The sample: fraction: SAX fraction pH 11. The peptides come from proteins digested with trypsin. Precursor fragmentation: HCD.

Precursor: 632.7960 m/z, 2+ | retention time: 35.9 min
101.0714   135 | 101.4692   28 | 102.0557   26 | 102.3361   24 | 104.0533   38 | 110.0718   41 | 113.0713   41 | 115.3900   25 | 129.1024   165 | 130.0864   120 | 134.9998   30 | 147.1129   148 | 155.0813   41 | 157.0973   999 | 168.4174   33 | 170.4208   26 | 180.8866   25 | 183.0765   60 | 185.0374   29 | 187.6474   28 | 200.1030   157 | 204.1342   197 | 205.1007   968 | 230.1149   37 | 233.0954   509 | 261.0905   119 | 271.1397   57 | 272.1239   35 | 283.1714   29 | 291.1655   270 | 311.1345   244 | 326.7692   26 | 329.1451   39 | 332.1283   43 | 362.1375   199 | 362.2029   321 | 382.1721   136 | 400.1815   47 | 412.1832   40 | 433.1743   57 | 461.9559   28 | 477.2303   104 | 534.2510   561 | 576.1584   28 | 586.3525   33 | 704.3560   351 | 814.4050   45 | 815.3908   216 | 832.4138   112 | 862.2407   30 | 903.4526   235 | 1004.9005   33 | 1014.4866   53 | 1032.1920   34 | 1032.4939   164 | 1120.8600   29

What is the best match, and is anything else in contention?
TMEAQAVGDASGK (confidence 99%)

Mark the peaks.
y1 at 147.11 | y2 at 204.13 | y3 at 291.17 | y4 at 362.20 | y5 at 477.23 | y6 at 534.25 | y8 at 704.36 | y9 at 832.41 | y10 at 903.45 | y11 at 1032.49 | b2 at 233.10 | b3 at 362.14 | b4 at 433.17 | y1-H2O at 129.10 | y1-NH3 at 130.09 | y9-H2O at 814.41 | y9-NH3 at 815.39 | y11-H2O at 1014.49 | a2 at 205.10 | VG internal at 157.10 | AQ internal at 200.10 | ME internal at 261.09 | AQA internal at 271.14 | VGD internal at 272.12 | EAQ-H2O internal at 311.13 | EAQ internal at 329.15 | MEA internal at 332.13 | EAQA internal at 400.18 | Imm-Q at 101.07 | Imm-E at 102.06 | Imm-M at 104.05

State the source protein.
Breast carcinoma-amplified sequence 1 homolog (Bcas1, Q80YN3), residues 69 to 81.

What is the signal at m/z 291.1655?
The ion y3 gives the peak at m/z 291.1655; it corresponds to the last 3 residues (SGK), charge 1+.